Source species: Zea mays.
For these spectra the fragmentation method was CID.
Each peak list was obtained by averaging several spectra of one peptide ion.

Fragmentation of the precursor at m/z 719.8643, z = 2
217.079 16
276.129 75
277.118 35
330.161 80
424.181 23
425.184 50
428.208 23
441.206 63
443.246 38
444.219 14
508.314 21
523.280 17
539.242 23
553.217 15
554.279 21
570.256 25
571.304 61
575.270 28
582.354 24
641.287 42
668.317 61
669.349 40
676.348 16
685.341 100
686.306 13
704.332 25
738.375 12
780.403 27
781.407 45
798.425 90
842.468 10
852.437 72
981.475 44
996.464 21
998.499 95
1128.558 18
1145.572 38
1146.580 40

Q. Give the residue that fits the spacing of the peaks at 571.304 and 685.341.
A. Observed 114.037, residue mass 114.043, matched to asparagine (N).

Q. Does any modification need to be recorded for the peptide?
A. Modifications to report: none.

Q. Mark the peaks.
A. y3 +FQF = 441.21; y4 +E = 570.26; y5 +A = 641.29; y8 +QNL = 996.46; b2 +SE = 217.08; b3 +I = 330.16; b4 +L = 443.25; b5 +Q = 571.30; b6 +N = 685.34; b7 +L = 798.43; b9 +AE = 998.50; b10 +F = 1145.57; y2-H2O = 276.13; y2-NH3 = 277.12; y3-NH3 = 424.18; y4-NH3 = 553.22; b5-NH3 = 554.28; b6-NH3 = 668.32; b7-H2O = 780.40; b7-NH3 = 781.41; b8-NH3 = 852.44; b9-NH3 = 981.48; b10-NH3 = 1128.56; int(NLAE) = 428.21; b10 isotope = 1146.58

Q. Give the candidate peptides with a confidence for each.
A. SEILQNLAEFQF
Match probability: 0.99
Lower-ranked matches: nothing close

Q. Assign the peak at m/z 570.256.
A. The peak at m/z 570.256 belongs to y4, i.e. the last 4 residues (EFQF), charge 1+.

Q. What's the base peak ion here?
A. At m/z 685.341: b6, corresponding to the first 6 residues (SEILQN), charge 1+.

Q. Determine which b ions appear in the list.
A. b2, b3, b4, b5, b6, b7, b9 and b10.

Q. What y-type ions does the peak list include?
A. y3, y4, y5 and y8.